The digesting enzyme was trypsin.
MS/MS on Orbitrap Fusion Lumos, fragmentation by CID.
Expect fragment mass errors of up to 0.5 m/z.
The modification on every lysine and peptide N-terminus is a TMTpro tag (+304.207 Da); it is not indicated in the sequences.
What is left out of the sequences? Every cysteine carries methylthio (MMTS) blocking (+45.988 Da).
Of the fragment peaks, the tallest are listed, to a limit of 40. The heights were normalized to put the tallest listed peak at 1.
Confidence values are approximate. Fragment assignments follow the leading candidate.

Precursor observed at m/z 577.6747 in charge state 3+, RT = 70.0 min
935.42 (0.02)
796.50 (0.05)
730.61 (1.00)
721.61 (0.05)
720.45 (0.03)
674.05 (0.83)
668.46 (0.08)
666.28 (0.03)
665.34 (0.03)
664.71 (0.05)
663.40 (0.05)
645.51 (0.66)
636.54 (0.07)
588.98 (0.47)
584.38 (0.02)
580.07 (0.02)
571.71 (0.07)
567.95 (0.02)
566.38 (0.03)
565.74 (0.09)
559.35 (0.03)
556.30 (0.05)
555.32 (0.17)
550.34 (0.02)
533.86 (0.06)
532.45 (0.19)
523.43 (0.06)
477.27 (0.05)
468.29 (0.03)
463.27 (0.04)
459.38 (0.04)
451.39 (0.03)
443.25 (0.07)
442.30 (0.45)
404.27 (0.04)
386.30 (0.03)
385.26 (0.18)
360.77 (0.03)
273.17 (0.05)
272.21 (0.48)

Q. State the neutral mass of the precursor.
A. 1730.002 Da, calculated as (m/z − 1.00728) × 3.

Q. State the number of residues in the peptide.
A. 14 residues in total.

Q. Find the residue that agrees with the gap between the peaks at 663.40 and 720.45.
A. The gap is 57.05, which matches glycine (G), residue mass 57.02.

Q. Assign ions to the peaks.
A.
y2 272.21
y3 385.26
y3 isotope 386.30
y4 442.30
y4 isotope 443.25
b2 463.27
b7 2+ 468.29
b8 2+ 532.45
b3 550.34
y5 555.32
y5 isotope 556.30
b9 2+ 588.98
b10 2+ 645.51
b4 663.40
y6 668.46
b11 2+ 674.05
b5 720.45
b12 2+ 730.61
y7 796.50
b7 935.42

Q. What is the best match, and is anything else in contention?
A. SASLGSQQLLGLPR, 99%